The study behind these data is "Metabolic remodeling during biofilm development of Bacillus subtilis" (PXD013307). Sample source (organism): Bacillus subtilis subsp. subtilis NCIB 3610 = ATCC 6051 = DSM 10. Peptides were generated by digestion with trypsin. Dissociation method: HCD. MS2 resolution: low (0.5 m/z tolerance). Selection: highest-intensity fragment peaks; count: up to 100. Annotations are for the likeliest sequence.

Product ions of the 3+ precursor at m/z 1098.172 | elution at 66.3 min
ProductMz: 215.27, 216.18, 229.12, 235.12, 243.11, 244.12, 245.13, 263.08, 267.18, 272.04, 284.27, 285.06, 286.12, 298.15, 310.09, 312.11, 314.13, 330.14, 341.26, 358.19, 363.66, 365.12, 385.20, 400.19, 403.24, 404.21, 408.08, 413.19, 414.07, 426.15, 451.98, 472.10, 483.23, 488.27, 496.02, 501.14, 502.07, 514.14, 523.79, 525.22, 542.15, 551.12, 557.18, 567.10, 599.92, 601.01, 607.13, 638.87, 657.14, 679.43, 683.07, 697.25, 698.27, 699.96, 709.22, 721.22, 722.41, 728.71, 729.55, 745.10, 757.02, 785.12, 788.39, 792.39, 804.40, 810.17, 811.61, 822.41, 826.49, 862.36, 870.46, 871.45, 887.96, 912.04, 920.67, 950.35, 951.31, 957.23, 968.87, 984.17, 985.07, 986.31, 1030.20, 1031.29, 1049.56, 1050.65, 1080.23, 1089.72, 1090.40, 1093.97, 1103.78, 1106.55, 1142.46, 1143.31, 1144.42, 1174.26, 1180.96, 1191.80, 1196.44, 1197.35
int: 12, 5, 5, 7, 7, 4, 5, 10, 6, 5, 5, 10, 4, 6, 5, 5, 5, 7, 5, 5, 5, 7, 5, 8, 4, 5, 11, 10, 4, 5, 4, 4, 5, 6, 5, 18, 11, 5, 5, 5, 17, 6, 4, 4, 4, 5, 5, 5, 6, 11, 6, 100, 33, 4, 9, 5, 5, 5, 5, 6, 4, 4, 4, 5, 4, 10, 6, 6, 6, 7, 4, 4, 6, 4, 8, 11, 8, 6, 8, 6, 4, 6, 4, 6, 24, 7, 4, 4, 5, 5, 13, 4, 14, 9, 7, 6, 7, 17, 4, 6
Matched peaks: 697.25 -> y6; 698.27 -> y6 M+1; 1049.56 -> b9; 501.14 -> y4; 215.27 -> a2; 950.35 -> b8; 285.06 -> y2; 810.17 -> y7; 709.22 -> b6; 400.19 -> y3; 951.31 -> b8 M+1; 243.11 -> b2; 1050.65 -> b9 M+1; 822.41 -> b7
Leading candidate: ELQSHNLQVYEDLTDFGC[Carbamidomethyl]WFIPVTDEH (0.99)
PTMs: carbamidomethylation on C18
Calculated monoisotopic mass: 3291.4819 Da
Explained intensity: 34%
Cleavages seen: 10 of 26
Protein's organism: Bacillus subtilis
Precursor neutral mass: 3291.494 Da